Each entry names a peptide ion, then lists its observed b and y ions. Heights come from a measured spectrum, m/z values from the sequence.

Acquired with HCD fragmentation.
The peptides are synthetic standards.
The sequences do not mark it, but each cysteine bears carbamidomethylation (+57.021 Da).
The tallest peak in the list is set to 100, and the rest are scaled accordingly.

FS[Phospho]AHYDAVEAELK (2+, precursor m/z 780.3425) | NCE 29
147.113/29 "y1"
260.197/50 "y2"
389.239/11 "y3"
460.277/25 "y4"
587.791/100 "y10++"
589.319/18 "y5"
623.309/15 "y11++"
688.388/15 "y6"
706.808/3 "y12++"
759.425/31 "y7"
874.452/65 "y8"
1037.515/100 "y9"
1174.574/24 "y10"

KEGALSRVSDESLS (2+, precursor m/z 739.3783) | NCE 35
106.050/12 "y1"
219.134/36 "y2"
258.145/27 "b2"
315.166/9 "b3"
386.203/9 "b4"
464.764/9 "b9++"
499.287/12 "b5"
522.278/58 "b10++"
586.799/55 "b11++"
630.315/94 "b12++"
686.857/36 "b13++"
742.421/15 "b7"
841.489/3 "b8"
892.437/9 "y8"
979.469/30 "y9"
1043.548/30 "b10"
1092.553/27 "y10"
1163.590/12 "y11"
1172.591/21 "b11"
1220.612/100 "y12"
1259.623/27 "b12"
1349.654/58 "y13"

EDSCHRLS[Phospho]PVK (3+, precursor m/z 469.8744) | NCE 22
147.113/66 "y1"
245.077/18 "b2"
343.234/32 "y3"
390.212/18 "y6++"
458.742/28 "y7++"
538.757/13 "y8++"
582.273/100 "y9++"
631.255/47 "b10++"
639.787/29 "y10++"

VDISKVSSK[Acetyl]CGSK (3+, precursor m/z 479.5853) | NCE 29
147.113/3 "y1"
215.103/22 "b2"
234.145/2 "y2"
291.166/4 "y3"
451.197/8 "y4"
511.769/20 "y9++"
543.314/7 "b5"
555.285/48 "y10++"
611.827/55 "y11++"
621.302/4 "y5"
669.340/100 "y12++"
708.334/11 "y6"
795.367/51 "y7"
894.435/36 "y8"
1022.530/5 "y9"
1109.562/6 "y10"

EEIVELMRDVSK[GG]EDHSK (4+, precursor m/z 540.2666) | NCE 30
147.113/9 "y1"
234.145/9 "y2"
259.092/15 "b2"
371.204/17 "y3"
372.177/4 "b3"
429.209/6 "y6++"
472.725/6 "y7++"
482.565/10 "y11+++"
486.231/8 "y4"
520.260/36 "y12+++"
522.259/19 "y8++"
558.274/11 "b9++"
563.274/74 "y13+++"
596.297/100 "y14+++"
596.621/85 "b14+++"
633.991/18 "y15+++"
657.823/7 "y10++"
723.344/30 "y11++"
779.886/72 "y12++"
844.412/92 "b7"
857.411/6 "y6"
893.941/24 "y14++"
894.428/25 "b14++"
944.443/8 "y7"

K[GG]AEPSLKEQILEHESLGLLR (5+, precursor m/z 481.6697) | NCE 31
175.119/20 "y1"
288.203/25 "y2"
314.182/49 "b2"
401.287/10 "y3"
443.225/30 "b3"
458.309/43 "y4"
462.767/37 "y8++"
527.288/8 "y9++"
539.958/5 "b13+++"
555.649/13 "y14+++"
571.393/11 "y5"
583.830/15 "y10++"
593.344/10 "y15+++"
611.983/8 "b15+++"
622.355/35 "y16+++"
640.372/13 "y11++"
654.705/100 "y17+++"
658.425/41 "y6"
676.383/7 "b11++"
768.923/24 "y13++"
787.467/32 "y7"
832.970/36 "y14++"
889.512/7 "y15++"
924.526/19 "y8"
933.028/13 "y16++"
1053.569/8 "y9"

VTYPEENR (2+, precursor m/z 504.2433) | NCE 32
175.119/3 "y1"
201.123/13 "b2"
289.162/8 "y2"
322.654/44 "y5++"
404.185/14 "y6++"
418.204/7 "y3"
547.247/11 "y4"
644.300/100 "y5"
807.363/34 "y6"
908.411/12 "y7"

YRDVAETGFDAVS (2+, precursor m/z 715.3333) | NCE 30
106.050/3 "y1"
205.118/31 "y2"
320.172/5 "b2"
418.201/4 "b7++"
435.199/9 "b3"
446.712/13 "b8++"
520.246/10 "b9++"
534.267/14 "b4"
577.759/59 "b10++"
605.304/30 "b5"
613.278/16 "b11++"
734.347/57 "b6"
835.394/28 "b7"
892.416/54 "b8"
995.468/5 "y10"
1039.484/15 "b9"
1154.511/61 "b10"
1225.548/100 "b11"

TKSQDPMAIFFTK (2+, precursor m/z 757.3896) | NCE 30
147.113/23 "y1"
230.150/56 "b2"
248.160/23 "y2"
317.182/9 "b3"
395.229/25 "y3"
542.297/40 "y4"
560.267/38 "b5"
655.381/13 "y5"
706.866/17 "y12++"
859.398/11 "b8"
954.512/100 "y8"
972.482/16 "b9"
1069.539/27 "y9"
1119.550/11 "b10"
1197.597/13 "y10"
1266.619/12 "b11"
1284.629/71 "y11"
1367.666/3 "b12"

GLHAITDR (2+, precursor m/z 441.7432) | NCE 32
171.113/1 "b2"
175.119/30 "y1"
308.172/31 "b3"
356.690/100 "y6++"
379.209/10 "b4"
391.194/15 "y3"
413.233/3 "y7++"
492.293/2 "b5"
504.278/46 "y4"
575.315/98 "y5"
712.374/18 "y6"

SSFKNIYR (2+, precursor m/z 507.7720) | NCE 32
175.071/11 "b2"
175.119/75 "y1"
338.182/15 "y2"
347.206/16 "y5++"
420.740/20 "y6++"
451.266/20 "y3"
464.256/16 "y7++"
564.278/3 "b5"
565.309/100 "y4"
677.362/3 "b6"
693.404/63 "y5"
840.473/29 "y6"
927.505/3 "y7"

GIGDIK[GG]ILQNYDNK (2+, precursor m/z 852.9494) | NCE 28
147.113/8 "y1"
171.113/9 "b2"
228.134/5 "b3"
261.156/33 "y2"
343.161/37 "b4"
376.183/22 "y3"
456.245/22 "b5"
539.246/20 "y4"
625.330/20 "y9++"
653.289/45 "y5"
681.872/22 "y10++"
698.383/42 "b6"
739.386/11 "y11++"
767.897/37 "y12++"
781.348/53 "y6"
811.467/38 "b7"
824.439/12 "y13++"
894.432/100 "y7"
924.551/29 "b8"
1007.516/90 "y8"
1052.610/16 "b9"
1166.653/8 "b10"
1249.654/65 "y9"
1329.716/6 "b11"
1362.738/8 "y10"
1444.743/10 "b12"
1477.765/4 "y11"
1534.786/12 "y12"
1558.786/3 "b13"